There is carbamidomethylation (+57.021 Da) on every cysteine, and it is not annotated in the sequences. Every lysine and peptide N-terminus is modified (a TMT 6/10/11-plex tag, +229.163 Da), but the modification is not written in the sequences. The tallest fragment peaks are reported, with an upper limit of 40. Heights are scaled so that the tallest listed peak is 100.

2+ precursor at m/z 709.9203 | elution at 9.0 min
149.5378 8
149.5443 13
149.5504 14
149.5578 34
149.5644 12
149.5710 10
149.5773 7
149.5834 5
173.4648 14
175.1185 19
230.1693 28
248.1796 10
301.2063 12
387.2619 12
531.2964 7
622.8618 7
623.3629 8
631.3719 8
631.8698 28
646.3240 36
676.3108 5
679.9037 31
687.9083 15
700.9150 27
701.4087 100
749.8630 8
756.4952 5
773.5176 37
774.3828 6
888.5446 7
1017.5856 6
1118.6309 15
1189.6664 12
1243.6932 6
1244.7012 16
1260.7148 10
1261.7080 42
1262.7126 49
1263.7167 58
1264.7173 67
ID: ATEDQIKR
Confidence: 0.99
Chemical formula: C55[13C]8H109N15[15N]2O19
Calculated monoisotopic mass: 1417.8295 Da
Bond coverage: 6 of 7
Protein match: Putative ribosome associated protein (CTHT_0006310, G0RYD6)
Precursor neutral mass: 1417.826 Da
Order taken from the database: I6-K7
Matched peaks:
* 701.4087 = precursor-NH3²⁺
* 773.5176 = y4
* 646.3240 = b4
* 230.1693 = intact tag
* 700.9150 = precursor-H2O²⁺
* 175.1185 = y1
* 1118.6309 = y7
* 387.2619 = y4²⁺
* 301.2063 = b1
* 623.3629 = b7²⁺ iso1
* 888.5446 = y5
* 622.8618 = b7²⁺
* 531.2964 = b3
* 1017.5856 = y6
* 774.3828 = b5
* 756.4952 = y4-NH3

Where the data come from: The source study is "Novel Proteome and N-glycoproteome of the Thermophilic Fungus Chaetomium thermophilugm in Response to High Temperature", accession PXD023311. Sample: Thermochaetoides thermophila. Conditions of this sample: strain: CGMCC 3.17990; material: mycelium; medium: CCM medium; time: 3 days growth; temperature: 30, 50 and 55 °C mixed in one TMT set; fraction: 14. Digestion was done with trypsin. Recorded with HCD fragmentation (instrument: Q Exactive Plus).